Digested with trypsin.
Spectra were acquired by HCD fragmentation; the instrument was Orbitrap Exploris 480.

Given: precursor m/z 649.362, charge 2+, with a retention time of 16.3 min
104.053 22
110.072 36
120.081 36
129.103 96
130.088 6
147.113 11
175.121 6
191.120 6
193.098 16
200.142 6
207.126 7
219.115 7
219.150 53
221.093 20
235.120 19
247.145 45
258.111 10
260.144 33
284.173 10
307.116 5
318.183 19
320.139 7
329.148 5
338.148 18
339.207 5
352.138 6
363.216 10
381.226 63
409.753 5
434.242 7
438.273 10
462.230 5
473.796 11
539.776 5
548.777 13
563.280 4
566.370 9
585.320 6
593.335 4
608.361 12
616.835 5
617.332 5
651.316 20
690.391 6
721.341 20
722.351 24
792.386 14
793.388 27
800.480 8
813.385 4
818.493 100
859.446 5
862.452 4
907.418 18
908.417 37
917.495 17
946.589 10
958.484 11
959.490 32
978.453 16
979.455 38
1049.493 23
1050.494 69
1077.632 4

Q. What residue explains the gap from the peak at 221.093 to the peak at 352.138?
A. It works out to 131.045, which fits methionine (M) (residue mass 131.040).

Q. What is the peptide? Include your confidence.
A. GYMKPIGAVPHK
Confidence in the match: 0.99
Not ruled out: none

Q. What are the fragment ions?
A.
147.113	y1+
284.173	y2+
381.226	y3+
608.361	y6+
818.493	y8+
409.753	y8++
946.589	y9+
473.796	y9++
1077.632	y10+
221.093	b2+
352.138	b3+
917.495	b9+
129.103	y1-H2O+
130.088	y1-NH3+
363.216	y3-H2O+
193.098	a2+
339.207	int(PIGA)
438.273	int(PIGAV)
104.053	imm. M
110.072	imm. H

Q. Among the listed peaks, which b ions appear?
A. b2, b3 and b9.

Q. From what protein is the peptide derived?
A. AAA domain-containing protein (C3Y92_09495, A0A4P6HJQ3, Solidesulfovibrio carbinolicus), residues 34 to 45.